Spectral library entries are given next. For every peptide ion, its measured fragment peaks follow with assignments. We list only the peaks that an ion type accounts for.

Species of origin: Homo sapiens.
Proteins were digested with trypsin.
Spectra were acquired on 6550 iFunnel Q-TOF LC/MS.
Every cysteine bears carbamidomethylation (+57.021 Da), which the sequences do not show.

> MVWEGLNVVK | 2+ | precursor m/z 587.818
<104.0520, 26> imm. M
<129.1012, 23> y1-18
<147.1109, 26> y1
<159.0913, 25> imm. W
<203.1197, 100> a2
<231.1144, 53> b2
<288.1331, 7> internal-WE-28
<316.1294, 7> internal-WE
<417.1948, 16> b3
<464.2514, 14> y8-17^2
<472.7564, 28> y8^2
<546.2368, 11> b4
<579.3120, 7> precursor-17^2
<629.3943, 26> y6
<716.3491, 8> b6
<758.4375, 23> y7
<944.5168, 75> y8
<1043.5997, 6> y9
Estimated probability: 99%

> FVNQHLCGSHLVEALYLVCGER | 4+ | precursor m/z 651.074
<136.0746, 64> imm. Y
<175.1176, 13> y1
<229.1190, 5> internal-VE
<261.1074, 19> y4^2
<310.6408, 17> y5^2
<361.1807, 31> b3
<367.1883, 13> y6^2
<507.9096, 5> b13^3
<508.2401, 6> b13^3 M+1
<521.2122, 100> y4
<531.5919, 6> b14^3
<532.2626, 9> y9-17^2
<590.7679, 16> b10^2
<620.2807, 62> y5
<647.3069, 6> b11^2
<733.3693, 26> y6
<761.3663, 21> b13^2
<796.8820, 81> b14^2
<853.4261, 54> b15^2
<896.4248, 5> y7
<934.9584, 50> b16^2
<991.4979, 23> b17^2
<1041.0320, 5> b18^2
Estimated probability: 99%

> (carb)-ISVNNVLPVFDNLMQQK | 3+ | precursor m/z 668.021
<104.0506, 27> imm. M
<120.0793, 47> imm. F
<129.1008, 89> a1
<157.0962, 100> b1
<226.1144, 18> b2-18
<244.1288, 29> b2
<325.1856, 42> b3-18
<327.1991, 17> internal-NVL
<328.1594, 45> internal-VNN
<386.1985, 16> y3-17
<459.2240, 17> internal-PVFD
<534.2728, 29> y4
<571.2816, 29> b5
<601.3021, 16> y10-18^2
<610.3080, 23> y10^2
<647.3499, 16> y5
<670.3519, 45> b6
<761.3984, 19> y6
<765.4184, 16> b7-18
<876.4178, 17> y7
<1023.4962, 19> y8
<1219.6088, 80> y10
Estimated probability: 90%